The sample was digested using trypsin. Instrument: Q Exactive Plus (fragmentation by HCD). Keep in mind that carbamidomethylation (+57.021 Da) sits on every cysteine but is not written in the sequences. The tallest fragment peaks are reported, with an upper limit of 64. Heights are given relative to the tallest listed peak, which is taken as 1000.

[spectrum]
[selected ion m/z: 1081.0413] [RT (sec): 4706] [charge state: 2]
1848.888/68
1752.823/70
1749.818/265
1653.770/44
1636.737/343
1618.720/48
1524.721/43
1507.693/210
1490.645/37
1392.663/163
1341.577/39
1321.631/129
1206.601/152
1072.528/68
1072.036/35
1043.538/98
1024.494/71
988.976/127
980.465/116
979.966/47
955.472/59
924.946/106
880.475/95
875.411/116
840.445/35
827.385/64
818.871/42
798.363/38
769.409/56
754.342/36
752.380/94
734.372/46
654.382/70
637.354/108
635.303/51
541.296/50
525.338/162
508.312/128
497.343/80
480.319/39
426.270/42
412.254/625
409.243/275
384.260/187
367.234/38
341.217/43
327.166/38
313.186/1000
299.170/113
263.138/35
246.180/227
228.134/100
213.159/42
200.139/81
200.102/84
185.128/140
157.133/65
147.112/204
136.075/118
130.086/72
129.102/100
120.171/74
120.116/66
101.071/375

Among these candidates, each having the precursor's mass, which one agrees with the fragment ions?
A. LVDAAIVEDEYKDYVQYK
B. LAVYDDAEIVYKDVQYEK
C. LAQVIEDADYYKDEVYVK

C, namely LAQVIEDADYYKDEVYVK. Matches among the b and y ions: 3 for A, 5 for B and 33 for C.

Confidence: confident
Peaks accounted for:
m/z 101.07: imm Q
m/z 129.10: y1-H2O
m/z 130.09: y1-NH3
m/z 136.08: imm Y
m/z 147.11: y1
m/z 157.13: a2
m/z 185.13: b2
m/z 200.10: int AQ
m/z 200.14: int QV-CO
m/z 213.16: int VI
m/z 228.13: int QV
m/z 246.18: y2
m/z 263.14: int VY
m/z 299.17: int AQV
m/z 313.19: b3
m/z 341.22: int QVI
m/z 384.26: a4
m/z 409.24: y3
m/z 412.25: b4
m/z 497.34: a5
m/z 508.31: y4
m/z 525.34: b5
m/z 637.35: y5
m/z 654.38: b6
m/z 734.37: y6-H2O
m/z 752.38: y6
m/z 754.34: y12++
m/z 769.41: b7
m/z 818.87: y13++
m/z 827.39: b14++
m/z 840.45: b8
m/z 875.41: y14++
m/z 880.48: y7
m/z 924.95: y15++
m/z 955.47: b9
m/z 979.97: y16-H2O++
m/z 980.47: y16-NH3++
m/z 988.98: y16++
m/z 1024.49: y17++
m/z 1043.54: y8
m/z 1072.04: parent-H2O++
m/z 1072.53: parent-NH3++
m/z 1206.60: y9
m/z 1321.63: y10
m/z 1392.66: y11
m/z 1507.69: y12
m/z 1524.72: b13
m/z 1618.72: y13-H2O
m/z 1636.74: y13
m/z 1653.77: b14
m/z 1749.82: y14
m/z 1752.82: b15
m/z 1848.89: y15